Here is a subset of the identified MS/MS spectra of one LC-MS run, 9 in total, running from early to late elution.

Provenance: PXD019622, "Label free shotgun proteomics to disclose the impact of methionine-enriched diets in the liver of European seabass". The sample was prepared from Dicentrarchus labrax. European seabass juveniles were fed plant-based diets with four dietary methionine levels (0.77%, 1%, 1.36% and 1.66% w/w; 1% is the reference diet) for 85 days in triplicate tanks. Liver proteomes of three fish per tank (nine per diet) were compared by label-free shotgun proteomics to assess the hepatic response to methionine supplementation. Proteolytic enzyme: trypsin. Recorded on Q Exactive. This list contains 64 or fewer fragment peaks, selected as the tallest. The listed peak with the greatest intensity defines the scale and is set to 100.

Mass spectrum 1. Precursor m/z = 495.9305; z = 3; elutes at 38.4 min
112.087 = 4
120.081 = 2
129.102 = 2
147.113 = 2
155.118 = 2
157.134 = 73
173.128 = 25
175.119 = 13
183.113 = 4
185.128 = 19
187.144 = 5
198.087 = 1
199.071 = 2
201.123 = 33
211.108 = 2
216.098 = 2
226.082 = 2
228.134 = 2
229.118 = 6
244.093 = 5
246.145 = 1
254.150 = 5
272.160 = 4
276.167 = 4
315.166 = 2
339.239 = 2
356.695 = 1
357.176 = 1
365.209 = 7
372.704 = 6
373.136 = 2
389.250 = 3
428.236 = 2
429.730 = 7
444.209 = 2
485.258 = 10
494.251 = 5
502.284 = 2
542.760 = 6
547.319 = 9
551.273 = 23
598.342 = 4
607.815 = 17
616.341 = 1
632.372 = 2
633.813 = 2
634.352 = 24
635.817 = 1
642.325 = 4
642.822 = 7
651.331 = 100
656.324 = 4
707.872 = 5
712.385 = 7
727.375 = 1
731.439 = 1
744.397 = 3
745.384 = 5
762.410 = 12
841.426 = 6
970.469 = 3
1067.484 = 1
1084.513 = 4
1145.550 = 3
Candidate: ALSLNEENLGNRR (99%)
Precursor mass error: +0.1 ppm
Assignments:
112.087 = 4 "R-NH3 immonium"
120.081 = 2 "unassigned"
129.102 = 2 "unassigned"
147.113 = 2 "unassigned"
155.118 = 2 "unassigned"
157.134 = 73 "a2"
173.128 = 25 "int. LS-CO"
175.119 = 13 "y1"
183.113 = 4 "int. LS-H2O"
185.128 = 19 "b2"
187.144 = 5 "unassigned"
198.087 = 1 "unassigned"
199.071 = 2 "unassigned"
201.123 = 33 "int. LS"
211.108 = 2 "unassigned"
216.098 = 2 "int. NE-CO"
226.082 = 2 "int. NE-H2O"
228.134 = 2 "int. LN"
229.118 = 6 "unassigned"
244.093 = 5 "int. NE"
246.145 = 1 "unassigned"
254.150 = 5 "b3-H2O"
272.160 = 4 "b3"
276.167 = 4 "unassigned"
315.166 = 2 "int. SLN"
339.239 = 2 "unassigned"
356.695 = 1 "y6-NH3^2"
357.176 = 1 "int. LNE"
365.209 = 7 "y6^2"
372.704 = 6 "unassigned"
373.136 = 2 "int. NEE"
389.250 = 3 "unassigned"
428.236 = 2 "y3-NH3"
429.730 = 7 "y7^2"
444.209 = 2 "int. SLNE"
485.258 = 10 "y4-NH3"
494.251 = 5 "y8^2"
502.284 = 2 "y4"
542.760 = 6 "y9-NH3^2"
547.319 = 9 "unassigned"
551.273 = 23 "y9^2"
598.342 = 4 "y5-NH3"
607.815 = 17 "y10^2"
616.341 = 1 "unassigned"
632.372 = 2 "unassigned"
633.813 = 2 "unassigned"
634.352 = 24 "unassigned"
635.817 = 1 "unassigned"
642.325 = 4 "y11-H2O^2"
642.822 = 7 "y11-NH3^2"
651.331 = 100 "y11^2"
656.324 = 4 "unassigned"
707.872 = 5 "y12^2"
712.385 = 7 "y6-NH3"
727.375 = 1 "unassigned"
731.439 = 1 "unassigned"
744.397 = 3 "unassigned"
745.384 = 5 "unassigned"
762.410 = 12 "unassigned"
841.426 = 6 "y7-NH3"
970.469 = 3 "y8-NH3"
1067.484 = 1 "unassigned"
1084.513 = 4 "y9-NH3"
1145.550 = 3 "unassigned"

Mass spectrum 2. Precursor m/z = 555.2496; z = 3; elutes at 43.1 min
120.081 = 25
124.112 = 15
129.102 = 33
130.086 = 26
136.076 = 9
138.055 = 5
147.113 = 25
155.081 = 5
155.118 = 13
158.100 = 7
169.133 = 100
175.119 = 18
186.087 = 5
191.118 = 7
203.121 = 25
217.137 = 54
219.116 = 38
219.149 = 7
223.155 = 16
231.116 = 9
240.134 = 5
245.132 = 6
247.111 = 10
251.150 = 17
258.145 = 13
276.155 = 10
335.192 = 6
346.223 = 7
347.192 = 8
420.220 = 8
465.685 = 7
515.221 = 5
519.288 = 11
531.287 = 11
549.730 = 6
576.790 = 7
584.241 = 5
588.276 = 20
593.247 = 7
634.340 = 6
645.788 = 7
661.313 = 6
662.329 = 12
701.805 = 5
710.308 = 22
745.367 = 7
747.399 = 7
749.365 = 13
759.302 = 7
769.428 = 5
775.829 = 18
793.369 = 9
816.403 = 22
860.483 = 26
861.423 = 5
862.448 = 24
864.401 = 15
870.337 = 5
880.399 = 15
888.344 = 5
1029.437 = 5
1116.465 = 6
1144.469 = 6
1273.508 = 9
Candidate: LMEDGRWDEANAEK (99%)
Precursor mass error: -2.3 ppm
Assignments:
120.081 = 25 "unassigned"
124.112 = 15 "unassigned"
129.102 = 33 "y1-H2O"
130.086 = 26 "y1-NH3"
136.076 = 9 "unassigned"
138.055 = 5 "unassigned"
147.113 = 25 "y1"
155.081 = 5 "unassigned"
155.118 = 13 "unassigned"
158.100 = 7 "unassigned"
169.133 = 100 "unassigned"
175.119 = 18 "unassigned"
186.087 = 5 "unassigned"
191.118 = 7 "unassigned"
203.121 = 25 "unassigned"
217.137 = 54 "a2"
219.116 = 38 "unassigned"
219.149 = 7 "unassigned"
223.155 = 16 "unassigned"
231.116 = 9 "unassigned"
240.134 = 5 "unassigned"
245.132 = 6 "b2"
247.111 = 10 "unassigned"
251.150 = 17 "unassigned"
258.145 = 13 "y2-H2O"
276.155 = 10 "y2"
335.192 = 6 "unassigned"
346.223 = 7 "unassigned"
347.192 = 8 "y3"
420.220 = 8 "unassigned"
465.685 = 7 "unassigned"
515.221 = 5 "unassigned"
519.288 = 11 "unassigned"
531.287 = 11 "unassigned"
549.730 = 6 "unassigned"
576.790 = 7 "unassigned"
584.241 = 5 "unassigned"
588.276 = 20 "y10^2"
593.247 = 7 "b10-H2O^2"
634.340 = 6 "unassigned"
645.788 = 7 "y11^2"
661.313 = 6 "y6"
662.329 = 12 "unassigned"
701.805 = 5 "unassigned"
710.308 = 22 "y12^2"
745.367 = 7 "unassigned"
747.399 = 7 "unassigned"
749.365 = 13 "unassigned"
759.302 = 7 "unassigned"
769.428 = 5 "unassigned"
775.829 = 18 "y13^2"
793.369 = 9 "unassigned"
816.403 = 22 "unassigned"
860.483 = 26 "unassigned"
861.423 = 5 "unassigned"
862.448 = 24 "unassigned"
864.401 = 15 "unassigned"
870.337 = 5 "unassigned"
880.399 = 15 "unassigned"
888.344 = 5 "unassigned"
1029.437 = 5 "unassigned"
1116.465 = 6 "unassigned"
1144.469 = 6 "unassigned"
1273.508 = 9 "unassigned"
Looks chimeric with: M(+15.99)VAMMVQER, 2+, precursor 555.76. Ions: y1 175.119, b2 247.111, y4 531.287, y5 662.329, y6 793.369, y7 864.401

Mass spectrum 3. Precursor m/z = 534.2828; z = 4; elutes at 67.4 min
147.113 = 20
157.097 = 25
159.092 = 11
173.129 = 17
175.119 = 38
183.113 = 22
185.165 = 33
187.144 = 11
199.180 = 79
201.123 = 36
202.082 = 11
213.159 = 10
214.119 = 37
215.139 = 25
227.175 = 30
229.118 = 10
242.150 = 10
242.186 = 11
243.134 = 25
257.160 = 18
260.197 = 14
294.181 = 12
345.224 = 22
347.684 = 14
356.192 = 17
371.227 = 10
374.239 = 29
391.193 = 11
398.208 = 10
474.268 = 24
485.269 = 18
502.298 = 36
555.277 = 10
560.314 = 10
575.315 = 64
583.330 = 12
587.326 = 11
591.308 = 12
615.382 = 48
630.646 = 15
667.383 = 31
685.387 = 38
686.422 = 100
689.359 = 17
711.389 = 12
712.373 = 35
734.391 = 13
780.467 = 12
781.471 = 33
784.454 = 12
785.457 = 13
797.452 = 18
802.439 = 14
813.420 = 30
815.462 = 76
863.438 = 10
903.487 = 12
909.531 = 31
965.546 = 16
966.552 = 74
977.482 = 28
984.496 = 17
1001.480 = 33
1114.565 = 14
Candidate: ILEVNNHSLLGMTHTEAVR (99%)
Precursor mass error: +0.9 ppm
Assignments:
147.113 = 20 "unassigned"
157.097 = 25 "unassigned"
159.092 = 11 "unassigned"
173.129 = 17 "unassigned"
175.119 = 38 "y1"
183.113 = 22 "unassigned"
185.165 = 33 "unassigned"
187.144 = 11 "unassigned"
199.180 = 79 "a2"
201.123 = 36 "unassigned"
202.082 = 11 "unassigned"
213.159 = 10 "unassigned"
214.119 = 37 "unassigned"
215.139 = 25 "unassigned"
227.175 = 30 "b2"
229.118 = 10 "unassigned"
242.150 = 10 "unassigned"
242.186 = 11 "unassigned"
243.134 = 25 "unassigned"
257.160 = 18 "y2-NH3"
260.197 = 14 "unassigned"
294.181 = 12 "unassigned"
345.224 = 22 "y3"
347.684 = 14 "y6-H2O^2"
356.192 = 17 "unassigned"
371.227 = 10 "int. SLLG"
374.239 = 29 "unassigned"
391.193 = 11 "unassigned"
398.208 = 10 "y7-H2O^2"
474.268 = 24 "y4"
485.269 = 18 "unassigned"
502.298 = 36 "unassigned"
555.277 = 10 "unassigned"
560.314 = 10 "unassigned"
575.315 = 64 "y5"
583.330 = 12 "unassigned"
587.326 = 11 "unassigned"
591.308 = 12 "unassigned"
615.382 = 48 "unassigned"
630.646 = 15 "unassigned"
667.383 = 31 "unassigned"
685.387 = 38 "unassigned"
686.422 = 100 "unassigned"
689.359 = 17 "unassigned"
711.389 = 12 "unassigned"
712.373 = 35 "y6"
734.391 = 13 "unassigned"
780.467 = 12 "unassigned"
781.471 = 33 "unassigned"
784.454 = 12 "unassigned"
785.457 = 13 "unassigned"
797.452 = 18 "unassigned"
802.439 = 14 "unassigned"
813.420 = 30 "y7"
815.462 = 76 "unassigned"
863.438 = 10 "unassigned"
903.487 = 12 "unassigned"
909.531 = 31 "unassigned"
965.546 = 16 "unassigned"
966.552 = 74 "unassigned"
977.482 = 28 "unassigned"
984.496 = 17 "unassigned"
1001.480 = 33 "y9"
1114.565 = 14 "y10"

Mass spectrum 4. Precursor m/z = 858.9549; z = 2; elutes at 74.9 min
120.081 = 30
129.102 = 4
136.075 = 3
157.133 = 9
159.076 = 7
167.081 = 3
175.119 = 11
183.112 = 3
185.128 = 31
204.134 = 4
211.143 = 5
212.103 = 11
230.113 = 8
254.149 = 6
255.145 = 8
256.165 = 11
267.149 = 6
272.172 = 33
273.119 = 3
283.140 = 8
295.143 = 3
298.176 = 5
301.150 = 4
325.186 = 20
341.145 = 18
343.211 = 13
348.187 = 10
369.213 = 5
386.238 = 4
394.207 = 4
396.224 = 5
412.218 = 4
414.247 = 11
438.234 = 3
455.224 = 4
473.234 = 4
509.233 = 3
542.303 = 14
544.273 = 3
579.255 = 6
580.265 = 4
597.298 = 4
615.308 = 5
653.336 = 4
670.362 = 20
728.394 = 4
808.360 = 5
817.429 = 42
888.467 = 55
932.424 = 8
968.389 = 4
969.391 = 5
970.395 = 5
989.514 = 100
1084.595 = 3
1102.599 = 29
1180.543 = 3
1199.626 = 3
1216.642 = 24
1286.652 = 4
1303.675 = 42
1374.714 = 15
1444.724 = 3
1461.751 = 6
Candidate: LAASASNLTAFQQAAPR (99%)
Precursor mass error: -0.1 ppm
Taxon: Dicentrarchus labrax
Assignments:
120.081 = 30 "F immonium"
129.102 = 4 "unassigned"
136.075 = 3 "unassigned"
157.133 = 9 "a2"
159.076 = 7 "int. AS"
167.081 = 3 "unassigned"
175.119 = 11 "y1"
183.112 = 3 "unassigned"
185.128 = 31 "b2"
204.134 = 4 "unassigned"
211.143 = 5 "unassigned"
212.103 = 11 "int. AAS-H2O"
230.113 = 8 "int. AAS"
254.149 = 6 "unassigned"
255.145 = 8 "y2-NH3"
256.165 = 11 "b3"
267.149 = 6 "unassigned"
272.172 = 33 "y2"
273.119 = 3 "int. ASN"
283.140 = 8 "unassigned"
295.143 = 3 "unassigned"
298.176 = 5 "unassigned"
301.150 = 4 "int. AASA"
325.186 = 20 "b4-H2O"
341.145 = 18 "unassigned"
343.211 = 13 "y3"
348.187 = 10 "unassigned"
369.213 = 5 "unassigned"
386.238 = 4 "unassigned"
394.207 = 4 "unassigned"
396.224 = 5 "b5-H2O"
412.218 = 4 "unassigned"
414.247 = 11 "y4"
438.234 = 3 "unassigned"
455.224 = 4 "unassigned"
473.234 = 4 "unassigned"
509.233 = 3 "unassigned"
542.303 = 14 "y5"
544.273 = 3 "unassigned"
579.255 = 6 "unassigned"
580.265 = 4 "unassigned"
597.298 = 4 "b7-H2O"
615.308 = 5 "b7"
653.336 = 4 "y6-NH3"
670.362 = 20 "y6"
728.394 = 4 "b8"
808.360 = 5 "unassigned"
817.429 = 42 "y7"
888.467 = 55 "y8"
932.424 = 8 "unassigned"
968.389 = 4 "unassigned"
969.391 = 5 "unassigned"
970.395 = 5 "unassigned"
989.514 = 100 "y9"
1084.595 = 3 "y10-H2O"
1102.599 = 29 "y10"
1180.543 = 3 "unassigned"
1199.626 = 3 "y11-NH3"
1216.642 = 24 "y11"
1286.652 = 4 "unassigned"
1303.675 = 42 "unassigned"
1374.714 = 15 "unassigned"
1444.724 = 3 "y14-NH3"
1461.751 = 6 "y14"

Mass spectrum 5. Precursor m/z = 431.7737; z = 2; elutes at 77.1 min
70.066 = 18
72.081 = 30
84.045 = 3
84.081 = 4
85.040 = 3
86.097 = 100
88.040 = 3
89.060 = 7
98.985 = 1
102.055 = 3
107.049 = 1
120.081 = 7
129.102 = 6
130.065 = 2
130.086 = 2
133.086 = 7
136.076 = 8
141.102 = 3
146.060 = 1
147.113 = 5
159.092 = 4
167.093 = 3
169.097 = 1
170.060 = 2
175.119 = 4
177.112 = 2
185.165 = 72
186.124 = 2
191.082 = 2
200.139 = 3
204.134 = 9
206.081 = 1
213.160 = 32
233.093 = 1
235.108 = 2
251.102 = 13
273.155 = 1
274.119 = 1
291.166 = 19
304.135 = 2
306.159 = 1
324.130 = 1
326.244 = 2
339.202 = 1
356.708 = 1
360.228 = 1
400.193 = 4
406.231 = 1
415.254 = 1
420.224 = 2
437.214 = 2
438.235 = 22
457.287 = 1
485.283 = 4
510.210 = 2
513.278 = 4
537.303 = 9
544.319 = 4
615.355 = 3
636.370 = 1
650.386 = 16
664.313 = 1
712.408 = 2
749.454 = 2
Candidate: LVLVFSGK (99%)
Precursor mass error: +0.5 ppm
Taxon: Dicentrarchus labrax
Assignments:
70.066 = 18 "unassigned"
72.081 = 30 "V immonium"
84.045 = 3 "unassigned"
84.081 = 4 "K-NH3 immonium"
85.040 = 3 "unassigned"
86.097 = 100 "L/I immonium"
88.040 = 3 "unassigned"
89.060 = 7 "unassigned"
98.985 = 1 "unassigned"
102.055 = 3 "unassigned"
107.049 = 1 "unassigned"
120.081 = 7 "F immonium"
129.102 = 6 "y1-H2O"
130.065 = 2 "unassigned"
130.086 = 2 "y1-NH3"
133.086 = 7 "unassigned"
136.076 = 8 "unassigned"
141.102 = 3 "unassigned"
146.060 = 1 "unassigned"
147.113 = 5 "y1"
159.092 = 4 "unassigned"
167.093 = 3 "unassigned"
169.097 = 1 "unassigned"
170.060 = 2 "unassigned"
175.119 = 4 "unassigned"
177.112 = 2 "unassigned"
185.165 = 72 "a2"
186.124 = 2 "y2-H2O"
191.082 = 2 "unassigned"
200.139 = 3 "unassigned"
204.134 = 9 "y2"
206.081 = 1 "unassigned"
213.160 = 32 "b2"
233.093 = 1 "unassigned"
235.108 = 2 "int. FS"
251.102 = 13 "unassigned"
273.155 = 1 "y3-H2O"
274.119 = 1 "unassigned"
291.166 = 19 "y3"
304.135 = 2 "unassigned"
306.159 = 1 "unassigned"
324.130 = 1 "unassigned"
326.244 = 2 "b3"
339.202 = 1 "unassigned"
356.708 = 1 "unassigned"
360.228 = 1 "int. LVF"
400.193 = 4 "unassigned"
406.231 = 1 "unassigned"
415.254 = 1 "unassigned"
420.224 = 2 "y4-H2O"
437.214 = 2 "unassigned"
438.235 = 22 "y4"
457.287 = 1 "unassigned"
485.283 = 4 "unassigned"
510.210 = 2 "unassigned"
513.278 = 4 "unassigned"
537.303 = 9 "y5"
544.319 = 4 "unassigned"
615.355 = 3 "unassigned"
636.370 = 1 "unassigned"
650.386 = 16 "y6"
664.313 = 1 "unassigned"
712.408 = 2 "unassigned"
749.454 = 2 "y7"

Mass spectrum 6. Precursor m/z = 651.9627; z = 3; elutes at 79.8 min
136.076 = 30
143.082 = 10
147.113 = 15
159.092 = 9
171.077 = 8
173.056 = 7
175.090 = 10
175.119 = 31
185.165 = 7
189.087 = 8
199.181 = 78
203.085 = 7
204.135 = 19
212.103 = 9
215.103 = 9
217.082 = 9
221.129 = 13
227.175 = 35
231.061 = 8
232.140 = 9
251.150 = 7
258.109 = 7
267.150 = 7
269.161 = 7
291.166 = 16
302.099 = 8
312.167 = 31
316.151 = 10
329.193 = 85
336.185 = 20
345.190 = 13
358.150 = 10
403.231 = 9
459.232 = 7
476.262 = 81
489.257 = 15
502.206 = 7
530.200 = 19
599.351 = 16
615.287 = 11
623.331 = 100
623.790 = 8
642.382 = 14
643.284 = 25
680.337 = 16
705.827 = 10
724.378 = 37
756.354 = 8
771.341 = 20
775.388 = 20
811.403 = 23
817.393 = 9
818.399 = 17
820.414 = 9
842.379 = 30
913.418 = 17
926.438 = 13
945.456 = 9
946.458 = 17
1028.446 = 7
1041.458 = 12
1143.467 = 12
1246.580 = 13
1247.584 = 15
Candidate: GDGYHIQAADDSTFFPGR (99%)
Precursor mass error: +0.5 ppm
Taxon: Dicentrarchus labrax
Assignments:
136.076 = 30 "Y immonium"
143.082 = 10 "int. AA"
147.113 = 15 "unassigned"
159.092 = 9 "unassigned"
171.077 = 8 "int. ST-H2O"
173.056 = 7 "b2"
175.090 = 10 "unassigned"
175.119 = 31 "y1"
185.165 = 7 "unassigned"
189.087 = 8 "int. ST"
199.181 = 78 "unassigned"
203.085 = 7 "unassigned"
204.135 = 19 "unassigned"
212.103 = 9 "unassigned"
215.103 = 9 "unassigned"
217.082 = 9 "unassigned"
221.129 = 13 "unassigned"
227.175 = 35 "unassigned"
231.061 = 8 "int. DD"
232.140 = 9 "y2"
251.150 = 7 "int. HI"
258.109 = 7 "int. AAD"
267.150 = 7 "unassigned"
269.161 = 7 "unassigned"
291.166 = 16 "unassigned"
302.099 = 8 "int. ADD"
312.167 = 31 "y5^2"
316.151 = 10 "unassigned"
329.193 = 85 "y3"
336.185 = 20 "unassigned"
345.190 = 13 "unassigned"
358.150 = 10 "int. GYH"
403.231 = 9 "unassigned"
459.232 = 7 "y4-NH3"
476.262 = 81 "y4"
489.257 = 15 "unassigned"
502.206 = 7 "a5"
530.200 = 19 "b5"
599.351 = 16 "unassigned"
615.287 = 11 "a6"
623.331 = 100 "y5"
623.790 = 8 "unassigned"
642.382 = 14 "unassigned"
643.284 = 25 "b6"
680.337 = 16 "unassigned"
705.827 = 10 "unassigned"
724.378 = 37 "y6"
756.354 = 8 "unassigned"
771.341 = 20 "b7"
775.388 = 20 "unassigned"
811.403 = 23 "y7"
817.393 = 9 "unassigned"
818.399 = 17 "unassigned"
820.414 = 9 "unassigned"
842.379 = 30 "b8"
913.418 = 17 "b9"
926.438 = 13 "y8"
945.456 = 9 "unassigned"
946.458 = 17 "unassigned"
1028.446 = 7 "b10"
1041.458 = 12 "y9"
1143.467 = 12 "b11"
1246.580 = 13 "unassigned"
1247.584 = 15 "unassigned"
Looks chimeric with: IIVDTYGGWGAHGGGAFSGK, 3+, precursor 650.65. Ions: y1 147.113, y2 204.135, b2 227.175, y3 291.166, y8 680.337, y9 817.393, y11 945.456

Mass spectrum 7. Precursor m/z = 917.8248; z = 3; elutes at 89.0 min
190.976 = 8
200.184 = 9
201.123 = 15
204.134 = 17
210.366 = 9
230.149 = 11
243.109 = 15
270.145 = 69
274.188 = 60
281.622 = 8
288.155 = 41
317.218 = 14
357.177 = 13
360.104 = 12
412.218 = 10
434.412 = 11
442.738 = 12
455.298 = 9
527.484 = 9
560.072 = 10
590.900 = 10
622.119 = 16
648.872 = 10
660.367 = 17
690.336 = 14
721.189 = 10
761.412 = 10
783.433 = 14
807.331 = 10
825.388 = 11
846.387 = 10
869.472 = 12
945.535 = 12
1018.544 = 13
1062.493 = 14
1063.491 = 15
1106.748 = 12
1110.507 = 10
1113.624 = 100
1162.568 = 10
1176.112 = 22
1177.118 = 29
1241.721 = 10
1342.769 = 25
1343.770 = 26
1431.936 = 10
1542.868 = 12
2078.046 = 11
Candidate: SSIISTQNQYSTVTKPAALTGTLDVR (90%)
Precursor mass error: +2.7 ppm
Assignments:
190.976 = 8 "unassigned"
200.184 = 9 "unassigned"
201.123 = 15 "int. SI"
204.134 = 17 "unassigned"
210.366 = 9 "unassigned"
230.149 = 11 "int. TK"
243.109 = 15 "int. QN"
270.145 = 69 "b3-H2O"
274.188 = 60 "y2"
281.622 = 8 "unassigned"
288.155 = 41 "b3"
317.218 = 14 "unassigned"
357.177 = 13 "unassigned"
360.104 = 12 "unassigned"
412.218 = 10 "unassigned"
434.412 = 11 "unassigned"
442.738 = 12 "unassigned"
455.298 = 9 "unassigned"
527.484 = 9 "unassigned"
560.072 = 10 "unassigned"
590.900 = 10 "unassigned"
622.119 = 16 "unassigned"
648.872 = 10 "unassigned"
660.367 = 17 "y6"
690.336 = 14 "unassigned"
721.189 = 10 "unassigned"
761.412 = 10 "y7"
783.433 = 14 "unassigned"
807.331 = 10 "unassigned"
825.388 = 11 "unassigned"
846.387 = 10 "unassigned"
869.472 = 12 "unassigned"
945.535 = 12 "y9"
1018.544 = 13 "unassigned"
1062.493 = 14 "unassigned"
1063.491 = 15 "unassigned"
1106.748 = 12 "unassigned"
1110.507 = 10 "unassigned"
1113.624 = 100 "y11"
1162.568 = 10 "unassigned"
1176.112 = 22 "y22^2"
1177.118 = 29 "unassigned"
1241.721 = 10 "y12"
1342.769 = 25 "y13"
1343.770 = 26 "y13 13C"
1431.936 = 10 "unassigned"
1542.868 = 12 "unassigned"
2078.046 = 11 "unassigned"

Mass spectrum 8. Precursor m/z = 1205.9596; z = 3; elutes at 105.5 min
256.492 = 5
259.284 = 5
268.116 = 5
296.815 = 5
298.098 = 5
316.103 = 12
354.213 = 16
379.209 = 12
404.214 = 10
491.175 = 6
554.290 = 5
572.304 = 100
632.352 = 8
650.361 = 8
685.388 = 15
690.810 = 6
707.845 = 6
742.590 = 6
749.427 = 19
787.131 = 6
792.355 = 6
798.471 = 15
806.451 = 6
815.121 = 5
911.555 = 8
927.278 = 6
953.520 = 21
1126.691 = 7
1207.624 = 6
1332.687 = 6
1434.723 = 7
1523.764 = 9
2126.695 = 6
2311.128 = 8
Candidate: LQHGTIVGFPGAKPYEGNILEADC(+57.02)HILIPAAGEK (90%)
Precursor mass error: +0.4 ppm
Assignments:
256.492 = 5 "unassigned"
259.284 = 5 "unassigned"
268.116 = 5 "unassigned"
296.815 = 5 "unassigned"
298.098 = 5 "int. C(+57.02)H"
316.103 = 12 "unassigned"
354.213 = 16 "int. PGAK"
379.209 = 12 "b3"
404.214 = 10 "y4"
491.175 = 6 "unassigned"
554.290 = 5 "unassigned"
572.304 = 100 "y6"
632.352 = 8 "b6-H2O"
650.361 = 8 "b6"
685.388 = 15 "y7"
690.810 = 6 "unassigned"
707.845 = 6 "unassigned"
742.590 = 6 "unassigned"
749.427 = 19 "b7"
787.131 = 6 "unassigned"
792.355 = 6 "unassigned"
798.471 = 15 "y8"
806.451 = 6 "b8"
815.121 = 5 "unassigned"
911.555 = 8 "y9"
927.278 = 6 "unassigned"
953.520 = 21 "b9"
1126.691 = 7 "unassigned"
1207.624 = 6 "unassigned"
1332.687 = 6 "unassigned"
1434.723 = 7 "unassigned"
1523.764 = 9 "y14"
2126.695 = 6 "unassigned"
2311.128 = 8 "unassigned"

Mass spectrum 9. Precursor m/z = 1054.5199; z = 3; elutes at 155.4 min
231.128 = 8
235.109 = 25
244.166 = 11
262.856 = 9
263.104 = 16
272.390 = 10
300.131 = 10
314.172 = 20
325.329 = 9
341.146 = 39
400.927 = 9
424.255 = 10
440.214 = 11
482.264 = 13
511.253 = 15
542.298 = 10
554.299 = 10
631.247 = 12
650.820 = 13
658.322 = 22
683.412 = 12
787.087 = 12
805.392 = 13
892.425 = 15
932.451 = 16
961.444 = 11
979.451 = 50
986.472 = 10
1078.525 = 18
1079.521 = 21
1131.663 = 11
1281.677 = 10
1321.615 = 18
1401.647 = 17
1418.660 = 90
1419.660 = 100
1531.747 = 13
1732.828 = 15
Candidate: DFQGNSVALAQSVLAELPDQVSSFFNSYK (90%)
Precursor mass error: +0.8 ppm
Assignments:
231.128 = 8 "unassigned"
235.109 = 25 "a2"
244.166 = 11 "unassigned"
262.856 = 9 "unassigned"
263.104 = 16 "b2"
272.390 = 10 "unassigned"
300.131 = 10 "int. QGN"
314.172 = 20 "int. LAE"
325.329 = 9 "unassigned"
341.146 = 39 "int. PDQ"
400.927 = 9 "unassigned"
424.255 = 10 "unassigned"
440.214 = 11 "int. PDQV"
482.264 = 13 "unassigned"
511.253 = 15 "y4"
542.298 = 10 "unassigned"
554.299 = 10 "unassigned"
631.247 = 12 "b6-H2O"
650.820 = 13 "unassigned"
658.322 = 22 "y5"
683.412 = 12 "unassigned"
787.087 = 12 "unassigned"
805.392 = 13 "y6"
892.425 = 15 "y7"
932.451 = 16 "b9"
961.444 = 11 "y8-H2O"
979.451 = 50 "y8"
986.472 = 10 "unassigned"
1078.525 = 18 "y9"
1079.521 = 21 "y9 13C"
1131.663 = 11 "unassigned"
1281.677 = 10 "unassigned"
1321.615 = 18 "y11"
1401.647 = 17 "y12-NH3"
1418.660 = 90 "y12"
1419.660 = 100 "y12 13C"
1531.747 = 13 "y13"
1732.828 = 15 "unassigned"